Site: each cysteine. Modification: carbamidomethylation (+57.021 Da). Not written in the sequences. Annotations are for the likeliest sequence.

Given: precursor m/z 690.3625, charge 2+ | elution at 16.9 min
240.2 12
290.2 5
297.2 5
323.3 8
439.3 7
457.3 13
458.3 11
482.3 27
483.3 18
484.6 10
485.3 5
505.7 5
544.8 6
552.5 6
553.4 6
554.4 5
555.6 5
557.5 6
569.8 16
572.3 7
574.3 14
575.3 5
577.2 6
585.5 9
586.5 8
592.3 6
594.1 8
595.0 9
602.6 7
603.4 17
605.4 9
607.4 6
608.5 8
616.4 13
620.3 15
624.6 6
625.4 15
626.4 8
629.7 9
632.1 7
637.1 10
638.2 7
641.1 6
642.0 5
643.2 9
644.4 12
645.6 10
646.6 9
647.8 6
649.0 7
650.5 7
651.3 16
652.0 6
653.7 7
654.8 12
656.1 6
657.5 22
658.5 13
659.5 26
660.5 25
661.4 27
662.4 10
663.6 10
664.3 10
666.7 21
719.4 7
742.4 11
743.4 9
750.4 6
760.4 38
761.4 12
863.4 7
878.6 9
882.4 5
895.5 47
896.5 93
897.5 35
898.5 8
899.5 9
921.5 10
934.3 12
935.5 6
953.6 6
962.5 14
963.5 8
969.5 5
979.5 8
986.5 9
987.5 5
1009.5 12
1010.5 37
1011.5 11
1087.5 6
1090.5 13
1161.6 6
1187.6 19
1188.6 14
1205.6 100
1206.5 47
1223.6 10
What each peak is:
- y11 or b12, 1205.6
- y7, 760.4
- y6, 661.4
- b12-H2O, 1187.6
- b6, 620.3
- b10, 962.5
- y5, 574.3
- b11, 1090.5
- y7 M+1, 761.4
- y7-H2O, 742.4
- y6 M+1, 662.4
- y8-NH3, 899.5
- y9-NH3, 986.5
- b10 M+1, 963.5
- b9, 863.4
- b7, 719.4
- a6, 592.3
- y10-NH3, 1087.5
- y5 M+1, 575.3
- y2, 290.2
- y9-NH3 M+1, 987.5
Sequences that fit:
#1 SSTTSRVSGVKDR (0.99)
Mods: none
Formula: C54H98N20O22
Theoretical neutral mass: 1378.7165 Da
Precursor mass error: -4.4 ppm
Backbone bonds with an ion: 6 of 12
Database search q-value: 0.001
Protein match: Polyhydroxyalkanoate granule-associated protein GA2 (PP_5007, Q88D21)
Position in protein: 71-83
Measured neutral mass: 1378.710 Da

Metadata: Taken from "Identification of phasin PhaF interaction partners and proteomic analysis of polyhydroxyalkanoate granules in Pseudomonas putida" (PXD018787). Organism of origin: Pseudomonas putida KT2440. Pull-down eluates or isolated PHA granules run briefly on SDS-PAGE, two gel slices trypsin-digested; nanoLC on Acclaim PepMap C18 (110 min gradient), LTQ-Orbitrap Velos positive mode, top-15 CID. Experimental condition: strain: KT2440; material: soluble cell lysate, Ni-Sepharose eluate; treatment: His6-PhaF bait pull-down; medium: M63 nitrogen-limited minimal medium with 15 mM sodium octanoate; time: 24 hours; extract: Ni-Sepharose affinity elution. Cleaved with trypsin. The instrument was LTQ Orbitrap Velos, and the fragmentation method was CID. Low-resolution MS/MS; allow 0.5 m/z on fragment masses.